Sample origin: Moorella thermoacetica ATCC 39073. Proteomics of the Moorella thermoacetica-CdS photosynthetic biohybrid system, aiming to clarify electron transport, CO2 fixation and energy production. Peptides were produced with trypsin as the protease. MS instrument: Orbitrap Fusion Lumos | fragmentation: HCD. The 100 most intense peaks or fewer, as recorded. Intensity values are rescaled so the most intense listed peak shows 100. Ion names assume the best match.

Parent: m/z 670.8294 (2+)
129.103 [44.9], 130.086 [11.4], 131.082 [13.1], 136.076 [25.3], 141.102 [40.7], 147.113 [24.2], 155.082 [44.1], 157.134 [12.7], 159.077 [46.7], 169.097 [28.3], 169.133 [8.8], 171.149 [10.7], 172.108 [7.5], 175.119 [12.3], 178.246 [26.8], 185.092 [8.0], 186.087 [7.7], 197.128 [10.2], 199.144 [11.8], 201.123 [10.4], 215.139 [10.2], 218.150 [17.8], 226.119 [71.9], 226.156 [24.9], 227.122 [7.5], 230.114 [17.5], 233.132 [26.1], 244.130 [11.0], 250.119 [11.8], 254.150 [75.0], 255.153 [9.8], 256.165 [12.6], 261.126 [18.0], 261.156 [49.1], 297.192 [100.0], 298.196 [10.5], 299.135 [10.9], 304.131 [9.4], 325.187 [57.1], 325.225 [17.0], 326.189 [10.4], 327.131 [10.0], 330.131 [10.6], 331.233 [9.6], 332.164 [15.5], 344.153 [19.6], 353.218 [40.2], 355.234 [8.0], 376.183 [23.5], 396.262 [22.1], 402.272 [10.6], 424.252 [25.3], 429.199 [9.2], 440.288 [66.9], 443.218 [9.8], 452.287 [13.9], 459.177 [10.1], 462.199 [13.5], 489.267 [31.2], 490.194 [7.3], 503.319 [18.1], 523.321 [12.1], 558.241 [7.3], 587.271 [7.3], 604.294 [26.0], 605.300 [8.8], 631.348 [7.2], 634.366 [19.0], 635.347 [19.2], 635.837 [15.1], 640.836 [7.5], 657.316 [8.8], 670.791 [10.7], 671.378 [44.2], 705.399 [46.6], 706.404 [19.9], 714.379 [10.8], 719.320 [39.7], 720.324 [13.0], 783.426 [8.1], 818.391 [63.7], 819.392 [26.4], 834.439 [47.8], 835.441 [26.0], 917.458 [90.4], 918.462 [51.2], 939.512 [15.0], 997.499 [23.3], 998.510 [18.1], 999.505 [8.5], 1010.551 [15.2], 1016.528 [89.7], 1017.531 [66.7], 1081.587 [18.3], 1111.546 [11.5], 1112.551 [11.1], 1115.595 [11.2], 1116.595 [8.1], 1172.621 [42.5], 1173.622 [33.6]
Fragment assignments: y1 147.113; y2 218.150; y3 331.233; y4 402.272; y5 503.319; y6 634.366; y7 705.399; y8 834.439; y9 997.499; y10 1111.546; b2 159.077; b3 230.114; b4 344.153; y1-H2O 129.103; y1-NH3 130.086; y2-NH3 201.123; b4-NH3 327.131; b5-NH3 490.194; a2 131.082; imm(Y) 136.076; y7+i 706.404; y8+i 835.441; y9+i 998.510; y9+2i 999.505; y10+i 1112.551
Peptide call: TGANYEAMTALAK
Certainty: 99%
Molecular formula: C57H93N15O20S | Calculated mass: 1339.6442 Da | Error: +0.0 ppm | Bonds covered: 11 of 12 | Source protein: Corrinoid/iron-sulfur protein large subunit (acsC, Q07340) | Position in protein: 186-198 | Measured neutral mass: 1339.644 Da | Cleavage: one end was not made by the enzyme | Order not shown by the fragments: T1-G2